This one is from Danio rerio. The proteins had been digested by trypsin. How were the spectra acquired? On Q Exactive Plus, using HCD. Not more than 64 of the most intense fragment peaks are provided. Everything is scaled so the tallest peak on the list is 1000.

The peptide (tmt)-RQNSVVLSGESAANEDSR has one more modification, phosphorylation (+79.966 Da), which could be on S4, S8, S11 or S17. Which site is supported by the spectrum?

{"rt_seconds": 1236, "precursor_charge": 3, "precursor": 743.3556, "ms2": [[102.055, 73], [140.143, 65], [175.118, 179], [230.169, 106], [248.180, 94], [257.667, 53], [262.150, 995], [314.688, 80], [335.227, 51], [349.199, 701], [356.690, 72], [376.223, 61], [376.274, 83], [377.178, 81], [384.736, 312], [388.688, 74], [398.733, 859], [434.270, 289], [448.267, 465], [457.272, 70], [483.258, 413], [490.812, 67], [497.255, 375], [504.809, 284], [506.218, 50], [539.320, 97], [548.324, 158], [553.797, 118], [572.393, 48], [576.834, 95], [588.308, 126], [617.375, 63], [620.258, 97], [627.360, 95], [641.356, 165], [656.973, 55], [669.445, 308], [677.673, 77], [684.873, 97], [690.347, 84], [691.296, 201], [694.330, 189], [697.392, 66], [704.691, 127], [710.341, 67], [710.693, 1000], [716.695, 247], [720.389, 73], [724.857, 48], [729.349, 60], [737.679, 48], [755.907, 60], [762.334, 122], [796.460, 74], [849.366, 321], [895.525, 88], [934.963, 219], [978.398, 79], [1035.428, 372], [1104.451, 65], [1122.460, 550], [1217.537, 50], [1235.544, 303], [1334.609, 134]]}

S4 fits b6++ at 497.255, y11 at 1122.460 and y12 at 1235.544; the alternative, S8, fails to. Compatible with b6++ at 497.255, y10 at 1035.428 and y11 at 1122.460: S4. Not compatible: S11. Supporting ion data: y2 at 262.150, b6++ at 497.255 and y11 at 1122.460. Fit: S4, not S17. Assigned site S4: (tmt)-RQNS(ph)VVLSGESAANEDSR.

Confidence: confident
Annotated peaks: y1 = 175.118, y2 = 262.150, y3 = 377.178, y4 = 506.218, y5 = 620.258, y6 = 691.296, y7 = 762.334, y8 = 849.366, y10 = 1035.428, y11 = 1122.460, y12 = 1235.544, y13 = 1334.609, b2++ = 257.667, b3++ = 314.688, b6++ = 497.255, b7++ = 553.797, b10++ = 690.347, y11-H2O = 1104.451, y12-H2O = 1217.537, b4-H3PO4 = 697.392, b4-H3PO4++ = 349.199, b5-H3PO4 = 796.460, b5-H3PO4++ = 398.733, b6-H3PO4 = 895.525, b6-H3PO4++ = 448.267, b7-H3PO4++ = 504.809, b8-H3PO4++ = 548.324, b8-H2O++ = 588.308, b9-H3PO4++ = 576.834, b10-H3PO4++ = 641.356, b11-H3PO4++ = 684.873, b11-H2O++ = 724.857, b12-H3PO4++ = 720.389, b13-H3PO4++ = 755.907, b16-H3PO4++ = 934.963, parent-H3PO4+++ = 710.693, parent-NH3+++ = 737.679, E immonium = 102.055, tag ion = 230.169